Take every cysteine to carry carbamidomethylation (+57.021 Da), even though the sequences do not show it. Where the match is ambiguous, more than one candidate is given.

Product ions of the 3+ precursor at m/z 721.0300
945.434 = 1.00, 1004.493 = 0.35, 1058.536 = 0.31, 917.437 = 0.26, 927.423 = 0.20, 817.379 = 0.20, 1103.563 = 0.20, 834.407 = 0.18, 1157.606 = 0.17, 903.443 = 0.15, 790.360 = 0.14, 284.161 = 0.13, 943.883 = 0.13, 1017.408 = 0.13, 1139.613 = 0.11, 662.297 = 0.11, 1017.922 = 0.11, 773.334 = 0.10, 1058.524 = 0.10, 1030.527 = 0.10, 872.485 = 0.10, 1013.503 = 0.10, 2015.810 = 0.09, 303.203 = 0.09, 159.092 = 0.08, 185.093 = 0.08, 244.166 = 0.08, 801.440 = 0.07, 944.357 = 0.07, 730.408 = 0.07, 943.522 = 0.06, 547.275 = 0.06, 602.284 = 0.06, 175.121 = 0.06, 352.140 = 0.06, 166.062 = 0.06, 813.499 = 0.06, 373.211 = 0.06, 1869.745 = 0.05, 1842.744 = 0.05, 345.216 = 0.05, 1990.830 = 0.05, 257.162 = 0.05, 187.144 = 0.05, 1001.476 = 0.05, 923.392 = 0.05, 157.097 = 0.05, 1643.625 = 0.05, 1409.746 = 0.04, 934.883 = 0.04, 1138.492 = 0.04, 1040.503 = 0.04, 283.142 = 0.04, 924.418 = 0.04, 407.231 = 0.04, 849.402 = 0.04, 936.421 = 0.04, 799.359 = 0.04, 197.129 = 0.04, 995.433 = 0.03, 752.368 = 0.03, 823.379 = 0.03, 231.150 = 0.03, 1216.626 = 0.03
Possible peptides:
#1 (+27.99)-HWLHTNQIVTLQDEDGVK | probable
Modifications: formylation on the N-terminus
Theoretical neutral mass: 2160.0600 Da
Intensity explained: 52%
Backbone bonds with an ion: 12 of 17
Order not fixed by the main ion series: L3-H4, T5-N6, E14-D15, G16-K18
Matched peaks:
y3 303.20
y5 547.28
y6 662.30
y7 790.36
y8 903.44
y9 1004.49
y10 1103.56
b1 166.06
b2 352.14
b4 602.28
b6 817.38
b7 945.43
b8 1058.52
y7-NH3 773.33
b6-H2O 799.36
b7-H2O 927.42
b8-H2O 1040.50
a7 917.44
a8 1030.53
int GV 157.10
Imm-W 159.09

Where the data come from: Origin (species): Sordaria macrospora. The study establishes TurboID-based proximity labeling (BioID) in the filamentous fungus Sordaria macrospora, using the STRIPAK complex interactor SCI1 as bait. Four biological replicates of a deletion strain complemented with SCI1-TurboID and four of a control strain expressing free TurboID were biotin-boosted, and biotinylated proteins were affinity-enriched and quantified label-free. Sample details: material: mycelium; medium: Sordaria Westergaard's medium with 50 nM biotin and 40 mg/L arginine; time: 4 days growth; treatment: biotin boost 10 µM, 30 min; extract: biotin affinity purification (Strep-Tactin). Proteins were cut into peptides with trypsin. Acquisition instrument: Q Exactive HF. Peaks come from MaxQuant's processed lists, in which most multiply charged fragments are given as 1+.